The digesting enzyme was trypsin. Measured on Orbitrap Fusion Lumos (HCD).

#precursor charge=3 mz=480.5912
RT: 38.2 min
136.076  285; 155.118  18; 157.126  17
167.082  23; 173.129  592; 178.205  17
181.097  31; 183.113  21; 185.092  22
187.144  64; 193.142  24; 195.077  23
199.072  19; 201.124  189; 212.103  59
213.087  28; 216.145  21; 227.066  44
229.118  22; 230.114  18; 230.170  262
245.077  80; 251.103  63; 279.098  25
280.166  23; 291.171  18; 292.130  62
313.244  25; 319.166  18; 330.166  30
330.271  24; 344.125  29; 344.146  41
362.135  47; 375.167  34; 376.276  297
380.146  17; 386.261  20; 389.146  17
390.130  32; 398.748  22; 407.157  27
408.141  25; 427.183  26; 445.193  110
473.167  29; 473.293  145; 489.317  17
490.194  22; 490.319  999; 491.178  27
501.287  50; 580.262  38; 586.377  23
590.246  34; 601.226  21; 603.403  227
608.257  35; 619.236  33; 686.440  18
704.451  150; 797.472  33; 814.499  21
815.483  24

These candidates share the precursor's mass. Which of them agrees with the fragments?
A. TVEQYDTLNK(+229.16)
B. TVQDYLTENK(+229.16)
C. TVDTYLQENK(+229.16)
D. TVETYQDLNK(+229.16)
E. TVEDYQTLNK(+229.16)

It is E, TVEDYQTLNK(+229.16).

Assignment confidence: very strong, 99%
Interpreted peaks: 136.076 -> immonium Y | 173.129 -> a2 | 183.113 -> b2-H2O | 201.124 -> b2 | 212.103 -> QT-H2O internal | 227.066 -> ED-H2O internal | 229.118 -> VE internal | 230.114 -> QT internal | 230.170 -> intact tag | 245.077 -> ED internal | 251.103 -> DY-CO internal | 279.098 -> DY internal | 292.130 -> YQ internal | 330.166 -> b3 | 344.146 -> VED internal | 376.276 -> y1 | 390.130 -> EDY-H2O internal | 407.157 -> DYQ internal | 408.141 -> EDY internal | 427.183 -> b4-H2O | 445.193 -> b4 | 473.293 -> y2-NH3 | 490.319 -> y2 | 580.262 -> a5 | 586.377 -> y3-NH3 | 590.246 -> b5-H2O | 603.403 -> y3 | 608.257 -> b5 | 686.440 -> y4-H2O | 704.451 -> y4 | 814.499 -> y5-H2O | 815.483 -> y5-NH3